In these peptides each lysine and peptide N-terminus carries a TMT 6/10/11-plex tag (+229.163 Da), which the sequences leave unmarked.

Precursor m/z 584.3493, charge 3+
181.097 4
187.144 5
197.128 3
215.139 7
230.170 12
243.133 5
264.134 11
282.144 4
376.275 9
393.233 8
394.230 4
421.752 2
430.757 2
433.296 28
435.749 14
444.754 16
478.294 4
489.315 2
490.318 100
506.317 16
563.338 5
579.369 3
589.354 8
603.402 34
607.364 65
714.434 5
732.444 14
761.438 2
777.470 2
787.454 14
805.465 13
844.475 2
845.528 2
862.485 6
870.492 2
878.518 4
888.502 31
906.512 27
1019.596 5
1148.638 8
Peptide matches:
- YLTPTTLELGGK, 99%
PTMs: only the fixed ones
Calculated mass: 1750.0282 Da
Bonds covered: 10 of 11
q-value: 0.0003
Assigned peaks:
* 187.144 = int LT-28
* 197.128 = int LT-18
* 215.139 = int LT
* 230.170 = tag ion
* 243.133 = int LE
* 376.275 = y1
* 393.233 = b1
* 433.296 = y2
* 490.318 = y3
* 506.317 = b2
* 579.369 = a3
* 589.354 = b3-18
* 603.402 = y4
* 607.364 = b3
* 714.434 = y5-18
* 732.444 = y5
* 777.470 = a5
* 787.454 = b5-18
* 805.465 = b5
* 845.528 = y6
* 878.518 = a6
* 888.502 = b6-18
* 906.512 = b6
* 1019.596 = b7
* 1148.638 = b8

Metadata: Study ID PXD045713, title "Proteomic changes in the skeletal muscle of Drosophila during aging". Organism(s): Drosophila melanogaster. Sample details: run type: fraction series; strain: w1118; material: thorax (skeletal muscle), male; mixed conditions: age 1 week and 8 weeks; fraction: 3. Protease for the digest: trypsin. The spectra come from Orbitrap Fusion, and fragmentation was by HCD.